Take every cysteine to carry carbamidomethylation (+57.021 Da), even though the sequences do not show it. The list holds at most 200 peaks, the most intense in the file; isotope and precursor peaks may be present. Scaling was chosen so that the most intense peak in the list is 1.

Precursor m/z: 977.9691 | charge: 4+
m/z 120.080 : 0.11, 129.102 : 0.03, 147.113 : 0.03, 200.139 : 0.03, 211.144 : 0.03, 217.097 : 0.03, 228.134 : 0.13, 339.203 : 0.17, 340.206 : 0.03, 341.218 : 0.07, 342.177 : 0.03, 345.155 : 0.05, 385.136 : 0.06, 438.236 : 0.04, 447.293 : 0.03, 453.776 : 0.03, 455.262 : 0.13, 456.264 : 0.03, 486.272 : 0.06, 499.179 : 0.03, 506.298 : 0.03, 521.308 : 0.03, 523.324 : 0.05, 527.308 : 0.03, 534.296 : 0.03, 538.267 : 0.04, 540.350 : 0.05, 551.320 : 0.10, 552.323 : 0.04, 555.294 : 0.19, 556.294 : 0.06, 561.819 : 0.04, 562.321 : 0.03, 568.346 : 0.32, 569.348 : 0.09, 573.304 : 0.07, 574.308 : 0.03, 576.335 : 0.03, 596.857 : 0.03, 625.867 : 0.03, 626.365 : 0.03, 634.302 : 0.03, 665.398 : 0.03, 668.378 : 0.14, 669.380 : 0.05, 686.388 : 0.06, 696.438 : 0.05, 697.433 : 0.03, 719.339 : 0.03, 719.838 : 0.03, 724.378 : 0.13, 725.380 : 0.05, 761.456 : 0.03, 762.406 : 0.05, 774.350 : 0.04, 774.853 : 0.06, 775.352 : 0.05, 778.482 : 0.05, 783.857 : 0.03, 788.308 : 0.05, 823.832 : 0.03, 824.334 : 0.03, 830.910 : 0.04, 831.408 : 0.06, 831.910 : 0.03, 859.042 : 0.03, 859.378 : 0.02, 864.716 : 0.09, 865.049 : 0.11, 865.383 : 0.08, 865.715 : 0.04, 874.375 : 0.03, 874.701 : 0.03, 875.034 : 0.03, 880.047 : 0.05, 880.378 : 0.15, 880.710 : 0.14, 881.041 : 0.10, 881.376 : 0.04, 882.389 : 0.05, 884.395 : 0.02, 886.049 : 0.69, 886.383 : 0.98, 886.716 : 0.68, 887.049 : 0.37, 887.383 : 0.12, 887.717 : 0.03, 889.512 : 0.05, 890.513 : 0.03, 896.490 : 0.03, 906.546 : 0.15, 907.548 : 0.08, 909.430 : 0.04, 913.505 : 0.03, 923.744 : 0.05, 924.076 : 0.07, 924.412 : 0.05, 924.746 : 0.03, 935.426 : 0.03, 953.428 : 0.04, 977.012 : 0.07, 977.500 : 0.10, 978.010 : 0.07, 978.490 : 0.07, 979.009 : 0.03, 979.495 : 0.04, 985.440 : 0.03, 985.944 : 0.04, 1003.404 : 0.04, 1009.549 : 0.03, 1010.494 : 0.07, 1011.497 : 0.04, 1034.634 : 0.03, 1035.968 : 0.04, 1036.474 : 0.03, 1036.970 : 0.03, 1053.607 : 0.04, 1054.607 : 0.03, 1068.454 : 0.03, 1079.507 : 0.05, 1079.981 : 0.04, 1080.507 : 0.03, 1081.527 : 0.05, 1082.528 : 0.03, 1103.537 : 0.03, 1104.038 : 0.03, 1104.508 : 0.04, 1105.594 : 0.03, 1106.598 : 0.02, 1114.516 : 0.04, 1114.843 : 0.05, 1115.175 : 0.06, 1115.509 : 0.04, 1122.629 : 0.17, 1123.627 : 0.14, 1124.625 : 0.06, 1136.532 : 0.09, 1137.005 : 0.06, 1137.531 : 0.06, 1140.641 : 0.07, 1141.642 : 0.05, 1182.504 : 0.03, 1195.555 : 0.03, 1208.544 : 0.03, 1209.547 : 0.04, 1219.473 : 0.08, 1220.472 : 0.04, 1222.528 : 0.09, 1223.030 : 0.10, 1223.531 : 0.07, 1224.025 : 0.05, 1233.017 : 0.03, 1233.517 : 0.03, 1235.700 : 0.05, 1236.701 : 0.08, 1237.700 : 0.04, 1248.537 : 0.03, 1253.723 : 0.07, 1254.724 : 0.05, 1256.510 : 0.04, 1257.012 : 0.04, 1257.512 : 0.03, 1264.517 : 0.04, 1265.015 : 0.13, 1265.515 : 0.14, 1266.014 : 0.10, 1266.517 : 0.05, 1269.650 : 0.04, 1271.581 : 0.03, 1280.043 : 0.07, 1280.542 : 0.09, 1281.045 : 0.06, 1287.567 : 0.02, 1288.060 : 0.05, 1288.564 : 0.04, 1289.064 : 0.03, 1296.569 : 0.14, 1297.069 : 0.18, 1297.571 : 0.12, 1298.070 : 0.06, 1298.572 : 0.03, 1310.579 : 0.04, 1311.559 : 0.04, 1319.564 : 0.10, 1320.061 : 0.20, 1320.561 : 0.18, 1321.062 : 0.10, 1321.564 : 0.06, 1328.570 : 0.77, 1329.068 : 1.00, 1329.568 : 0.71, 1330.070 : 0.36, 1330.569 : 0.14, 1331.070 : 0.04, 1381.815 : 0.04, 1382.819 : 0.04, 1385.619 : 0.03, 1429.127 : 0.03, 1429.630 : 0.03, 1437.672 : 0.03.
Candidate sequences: {"LNLNLPLQFSLPN[Deamidated]GDNSTTTNTDQNNATM[Oxidation]GEETAKK": "90%", "LNLNLPLQFSLPNGDN[Deamidated]STTTNTDQNNATM[Oxidation]GEETAKK": "5%"}
The peaks do not settle the modification site.
PTMs: deamidation on N13 and oxidation on M29 | Chemical formula: C162H262N46O64S | Cleavages seen: 24 of 35 | Protein match: Transcription regulatory protein SNF12 (SNF12, P53628) | Position in protein: 219-254 | Organism: Saccharomyces cerevisiae | Precursor neutral mass: 3907.847 Da | Order not shown by the fragments: L1-N2, G14-S17, N21-D23, Q24-N25, G30-E31, T33-K35
Peak assignments for the leading candidate: imm(F) 120.080; y1-18 129.102; y1 147.113; a2 200.139; internal LP 211.144; b2 228.134; internal PLQ 339.203; internal PLQ iso1 340.206; b3 341.218; internal NLN 342.177; internal PN[Deamidated]GD 385.136; b4-17 438.236; y4 447.293; b4 455.262; b4 iso1 456.264; internal PLQF 486.272; internal PN[Deamidated]GDN 499.179; a5 540.350; b5-17 551.320; b5-17 iso1 552.323; b5 568.346; b5 iso1 569.348; internal PLQFS 573.304; internal PLQFS iso1 574.308; y5 576.335; b6 665.398; internal PLQFSL 686.388; y13^2 719.339; y13^2 iso1 719.838; b7-17 761.456; y7 762.406; b7 778.482; y16^2 884.395; y25^3 886.049; y25^3 iso1 886.383; y25^3 iso2 886.716; y25^3 iso3 887.049; b8-17 889.512; b8-17 iso1 890.513; b8 906.546; b8 iso1 907.548; y8 909.430; y26^3 923.744; y26^3 iso1 924.076; y26^3 iso2 924.412; y26^3 iso3 924.746; y18^2 985.440; y18^2 iso1 985.944; y9 1010.494; y9 iso1 1011.497; y19^2 1035.968; y19^2 iso1 1036.474; y19^2 iso2 1036.970; b9 1053.607; b9 iso1 1054.607; y10 1081.527; y10 iso1 1082.528; y31^3 1114.516; y31^3 iso1 1114.843; y31^3 iso2 1115.175; y31^3 iso3 1115.509; b10-18 1122.629; b10-18 iso1 1123.627; b10-18 iso2 1124.625; b10 1140.641; b10 iso1 1141.642; y11 1195.555; y23^2 1222.528; y23^2 iso1 1223.030; y23^2 iso2 1223.531; y23^2 iso3 1224.025; b11-18 1235.700; b11-17 1236.701; b11-17 iso1 1237.700; b11 1253.723; b11 iso1 1254.724; y24^2 1280.043; y24^2 iso1 1280.542; y24^2 iso2 1281.045; y25-64^2 1296.569; y25-64^2 iso1 1297.069; y25-64^2 iso2 1297.571; y25-64^2 iso3 1298.070; y25-18^2 1319.564; y25-17^2 1320.061; y25-17^2 iso1 1320.561; y25-17^2 iso2 1321.062; y25-17^2 iso3 1321.564; y25^2 1328.570; y25^2 iso1 1329.068; y25^2 iso2 1329.568; y25^2 iso3 1330.070; y13 1437.672

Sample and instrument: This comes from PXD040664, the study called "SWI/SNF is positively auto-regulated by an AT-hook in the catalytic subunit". Sample from Saccharomyces cerevisiae. FLAG-purified SWI/SNF with 29N59 nucleosomes and Gal4-VP16, BS3 crosslinked, TCA precipitated, reduced, alkylated, trypsin digested, C18 desalted, strong cation exchange fractionated; LTQ Orbitrap Elite; pLink and Nexus crosslink search. Experimental condition: material: purified SWI/SNF complex bound to nucleosomes; treatment: BS3 crosslinking; dose: 115 uM BS3; time: 2 h crosslinking. Peptides were generated by digestion with trypsin. Run on LTQ Orbitrap Elite, fragmented with HCD.